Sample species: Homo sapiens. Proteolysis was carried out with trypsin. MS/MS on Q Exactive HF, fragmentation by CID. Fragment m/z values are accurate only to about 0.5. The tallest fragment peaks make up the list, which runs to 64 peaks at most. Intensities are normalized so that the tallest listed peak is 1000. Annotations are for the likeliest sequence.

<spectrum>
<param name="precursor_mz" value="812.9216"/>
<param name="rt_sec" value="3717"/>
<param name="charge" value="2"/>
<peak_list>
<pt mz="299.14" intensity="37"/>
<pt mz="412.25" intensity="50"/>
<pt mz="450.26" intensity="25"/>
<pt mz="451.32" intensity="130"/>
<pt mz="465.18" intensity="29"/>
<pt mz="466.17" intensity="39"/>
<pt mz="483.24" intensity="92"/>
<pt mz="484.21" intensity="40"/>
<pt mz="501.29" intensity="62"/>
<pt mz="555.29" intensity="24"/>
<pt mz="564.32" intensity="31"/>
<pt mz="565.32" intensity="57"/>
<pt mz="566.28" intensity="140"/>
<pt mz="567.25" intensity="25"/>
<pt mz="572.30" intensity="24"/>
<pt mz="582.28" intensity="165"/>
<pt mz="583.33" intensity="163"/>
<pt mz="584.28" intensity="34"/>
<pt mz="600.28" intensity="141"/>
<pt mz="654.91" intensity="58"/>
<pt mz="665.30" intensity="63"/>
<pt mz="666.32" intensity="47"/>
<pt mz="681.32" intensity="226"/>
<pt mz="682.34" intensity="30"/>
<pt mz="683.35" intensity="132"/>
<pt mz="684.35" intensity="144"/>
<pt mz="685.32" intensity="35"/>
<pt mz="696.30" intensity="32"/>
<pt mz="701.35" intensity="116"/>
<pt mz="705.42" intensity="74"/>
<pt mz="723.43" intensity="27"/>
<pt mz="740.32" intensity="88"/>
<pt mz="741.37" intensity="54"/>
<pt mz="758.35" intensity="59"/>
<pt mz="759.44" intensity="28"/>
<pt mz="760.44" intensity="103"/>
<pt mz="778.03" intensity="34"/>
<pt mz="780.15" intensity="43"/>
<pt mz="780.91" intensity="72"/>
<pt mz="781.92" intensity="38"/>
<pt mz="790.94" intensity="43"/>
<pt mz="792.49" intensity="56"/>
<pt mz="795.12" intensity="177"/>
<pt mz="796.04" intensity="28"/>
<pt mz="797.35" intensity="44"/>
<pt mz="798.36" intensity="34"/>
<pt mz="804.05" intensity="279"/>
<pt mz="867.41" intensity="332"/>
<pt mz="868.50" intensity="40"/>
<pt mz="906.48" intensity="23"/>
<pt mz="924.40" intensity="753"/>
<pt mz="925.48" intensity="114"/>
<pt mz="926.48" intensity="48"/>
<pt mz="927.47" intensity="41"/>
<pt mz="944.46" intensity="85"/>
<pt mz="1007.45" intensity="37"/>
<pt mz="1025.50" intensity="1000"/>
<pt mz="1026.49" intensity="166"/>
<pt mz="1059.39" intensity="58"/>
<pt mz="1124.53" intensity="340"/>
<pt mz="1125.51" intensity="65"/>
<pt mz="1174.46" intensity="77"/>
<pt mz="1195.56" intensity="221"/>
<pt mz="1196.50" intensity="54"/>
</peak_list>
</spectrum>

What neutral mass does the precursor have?
M = (m/z − 1.00728) × 2 = 1623.829 Da.

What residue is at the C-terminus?
Residue: lysine (K).

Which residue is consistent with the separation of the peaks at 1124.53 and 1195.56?
The peaks are 71.03 apart, matching alanine (A) with residue mass 71.04.

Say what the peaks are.
* 299.14 = b3-H2O
* 412.25 = b4-H2O
* 451.32 = y1
* 483.24 = b5-H2O
* 501.29 = b5
* 566.28 = y2
* 567.25 = y2 isotope
* 572.30 = a6
* 582.28 = b6-H2O
* 600.28 = b6
* 654.91 = y10++
* 681.32 = y3
* 682.34 = y3 isotope
* 683.35 = b7-H2O
* 684.35 = b7-NH3
* 685.32 = b7-NH3 isotope
* 701.35 = b7
* 705.42 = y11++
* 740.32 = b8-H2O
* 758.35 = b8
* 759.44 = b8 isotope
* 797.35 = b9-H2O
* 804.05 = p-H2O++
* 867.41 = y5
* 868.50 = y5 isotope
* 906.48 = y6-H2O
* 924.40 = y6
* 925.48 = y6 isotope
* 944.46 = b10
* 1007.45 = y7-H2O
* 1025.50 = y7
* 1026.49 = y7 isotope
* 1059.39 = b11
* 1124.53 = y8
* 1125.51 = y8 isotope
* 1174.46 = b12
* 1195.56 = y9
* 1196.50 = y9 isotope

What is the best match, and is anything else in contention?
TNTLAVTGGEDDK(tmtpro)
Estimated probability: 0.99

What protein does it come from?
Angio-associated migratory cell protein (AAMP, Q13685), residues 103 to 115.

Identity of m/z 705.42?
m/z 705.42 is assigned as y11++, that is, the last 11 residues (TLAVTGGEDDK), charge 2+.

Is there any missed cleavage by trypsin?
No site was missed.